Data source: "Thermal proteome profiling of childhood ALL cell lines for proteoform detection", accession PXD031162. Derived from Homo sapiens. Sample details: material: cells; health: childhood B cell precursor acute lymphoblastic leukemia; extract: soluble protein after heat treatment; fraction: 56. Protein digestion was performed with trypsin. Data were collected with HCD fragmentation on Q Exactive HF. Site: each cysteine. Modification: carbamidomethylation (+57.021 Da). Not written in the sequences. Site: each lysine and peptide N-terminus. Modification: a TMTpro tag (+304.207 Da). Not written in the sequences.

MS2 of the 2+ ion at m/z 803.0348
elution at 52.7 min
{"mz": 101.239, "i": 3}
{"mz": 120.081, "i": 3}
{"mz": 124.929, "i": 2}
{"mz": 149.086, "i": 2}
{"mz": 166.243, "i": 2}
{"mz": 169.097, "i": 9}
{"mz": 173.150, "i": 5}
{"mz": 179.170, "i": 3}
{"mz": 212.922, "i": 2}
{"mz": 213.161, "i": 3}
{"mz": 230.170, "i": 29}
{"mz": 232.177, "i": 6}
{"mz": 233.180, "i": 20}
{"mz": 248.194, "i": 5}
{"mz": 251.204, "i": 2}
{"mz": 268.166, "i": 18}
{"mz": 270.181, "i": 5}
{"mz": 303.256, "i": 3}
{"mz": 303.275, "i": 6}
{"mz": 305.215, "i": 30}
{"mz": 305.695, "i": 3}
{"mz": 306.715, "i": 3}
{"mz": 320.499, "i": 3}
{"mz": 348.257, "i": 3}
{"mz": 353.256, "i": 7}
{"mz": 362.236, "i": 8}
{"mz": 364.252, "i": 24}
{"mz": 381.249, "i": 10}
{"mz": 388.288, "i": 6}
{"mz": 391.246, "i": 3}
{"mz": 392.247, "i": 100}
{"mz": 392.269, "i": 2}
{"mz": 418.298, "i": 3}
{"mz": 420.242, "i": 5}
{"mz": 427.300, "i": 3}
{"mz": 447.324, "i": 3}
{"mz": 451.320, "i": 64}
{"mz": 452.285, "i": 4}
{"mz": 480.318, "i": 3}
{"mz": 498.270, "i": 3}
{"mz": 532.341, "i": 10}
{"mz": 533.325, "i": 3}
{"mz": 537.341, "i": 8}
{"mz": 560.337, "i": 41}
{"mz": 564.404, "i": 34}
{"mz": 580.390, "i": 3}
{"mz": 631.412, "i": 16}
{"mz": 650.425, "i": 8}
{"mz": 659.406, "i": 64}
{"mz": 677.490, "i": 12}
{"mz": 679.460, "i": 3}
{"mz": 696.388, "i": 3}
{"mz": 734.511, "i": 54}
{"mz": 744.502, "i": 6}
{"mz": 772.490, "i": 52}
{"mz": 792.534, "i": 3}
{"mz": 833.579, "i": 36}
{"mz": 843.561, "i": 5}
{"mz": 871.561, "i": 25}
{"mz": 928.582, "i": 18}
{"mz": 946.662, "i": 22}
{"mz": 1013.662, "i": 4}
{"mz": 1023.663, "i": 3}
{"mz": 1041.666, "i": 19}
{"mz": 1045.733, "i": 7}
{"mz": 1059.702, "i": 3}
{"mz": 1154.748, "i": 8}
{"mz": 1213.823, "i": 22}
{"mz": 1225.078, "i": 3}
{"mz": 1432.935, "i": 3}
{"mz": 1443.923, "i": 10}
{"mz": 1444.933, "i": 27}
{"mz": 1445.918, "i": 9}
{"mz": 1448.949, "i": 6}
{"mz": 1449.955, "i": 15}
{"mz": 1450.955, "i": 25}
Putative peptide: SPAVIVGLLK (confident, 99%)
Formula: C63[13C]14H135N13[15N]4O18; Intensity explained: 72%; Source protein: D-3-phosphoglycerate dehydrogenase (PHGDH, O43175); Residues: 371-380; Taxon: Homo sapiens; Neutral mass: 1604.055 Da
Assigned peaks:
internal PA	169.097
internal VI	213.161
internal PAV	268.166
internal IVG	270.181
tag ion	305.215
a1+	364.252
internal PAVI	381.249
b1+	392.247
y1+	451.320
internal PAVIV	480.318
a3+	532.341
internal PAVIVG	537.341
b3+	560.337
y2+	564.404
a4+	631.412
b4+	659.406
y3+	677.490
y4+	734.511
b5+	772.490
y5+	833.579
a6+	843.561
b6+	871.561
b7+	928.582
y6+	946.662
b8-H2O+	1023.663
b8+	1041.666
y7+	1045.733
b9+	1154.748
y9+	1213.823